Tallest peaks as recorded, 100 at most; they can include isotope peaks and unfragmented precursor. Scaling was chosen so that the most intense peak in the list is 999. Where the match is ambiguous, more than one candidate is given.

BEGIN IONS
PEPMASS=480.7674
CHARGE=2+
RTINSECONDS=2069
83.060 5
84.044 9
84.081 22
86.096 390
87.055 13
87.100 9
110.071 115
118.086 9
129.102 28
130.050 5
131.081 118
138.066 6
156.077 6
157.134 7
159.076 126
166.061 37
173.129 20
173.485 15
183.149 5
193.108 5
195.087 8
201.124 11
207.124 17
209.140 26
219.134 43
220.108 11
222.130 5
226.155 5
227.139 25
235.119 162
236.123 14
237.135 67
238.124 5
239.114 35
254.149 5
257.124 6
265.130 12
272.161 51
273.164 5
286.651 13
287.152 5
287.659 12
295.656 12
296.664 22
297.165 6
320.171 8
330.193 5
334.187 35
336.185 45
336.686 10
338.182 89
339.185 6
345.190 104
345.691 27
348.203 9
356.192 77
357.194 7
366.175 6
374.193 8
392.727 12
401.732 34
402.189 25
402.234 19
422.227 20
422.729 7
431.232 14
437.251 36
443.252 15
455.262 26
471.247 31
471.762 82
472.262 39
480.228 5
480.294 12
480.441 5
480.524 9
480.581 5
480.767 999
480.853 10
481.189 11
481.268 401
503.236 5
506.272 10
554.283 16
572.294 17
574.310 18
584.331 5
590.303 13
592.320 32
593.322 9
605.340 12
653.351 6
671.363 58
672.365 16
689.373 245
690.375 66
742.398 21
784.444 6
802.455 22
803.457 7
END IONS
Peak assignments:
480.77,precursor^2
481.27,precursor^2 isotope
86.10,immonium L/I
689.37,y6
235.12,internal PH
159.08,b2
131.08,a2
110.07,immonium H
345.19,y6^2
338.18,y3-H2O
471.76,precursor-H2O^2
356.19,y3
237.14,internal HV
690.38,y6 isotope
671.36,y6-H2O
272.16,b3
336.19,y6-H2O^2
219.13,y2
472.26,precursor-H2O^2 isotope
437.25,y8^2
334.19,internal PHV
239.11,internal HT
401.73,y7^2
592.32,y5
471.25,internal PHVH
345.69,y6^2 isotope
209.14,internal HV-CO
455.26,y4
802.46,y7
296.66,y5^2
742.40,b7
422.23,b8^2
402.23,y7^2 isotope
574.31,y5-H2O
572.29,internal PHVHT
207.12,internal PH-CO
672.37,y6-H2O isotope
236.12,internal PH isotope
605.34,b6
287.66,y5-H2O^2
392.73,y7-H2O^2
201.12,y2-H2O
336.69,y6-H2O^2 isotope
506.27,b5
118.09,y1
87.10,immonium L/I isotope
348.20,internal LPH
593.32,y5 isotope
374.19,internal HVH
422.73,b8^2 isotope
803.46,y7 isotope
357.19,y3 isotope
297.17,y5^2 isotope
339.19,y3-H2O isotope
784.44,y7-H2O
254.15,b3-H2O
273.16,b3 isotope
Call: SALPHVHTV 0.99
PTMs: none | Calculated monoisotopic mass: 959.5189 Da | Matched intensity: 89% | Bonds covered: 8 of 8 | Protein: Tripeptidyl-peptidase 1 (TPP1, O14773) | Organism: Homo sapiens | Measured neutral mass: 959.520 Da

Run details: Organism of origin: Homo sapiens. The spectra come from peptides that were not subjected to protease digestion. Tandem mass spectra were obtained on Orbitrap Fusion by means of HCD fragmentation.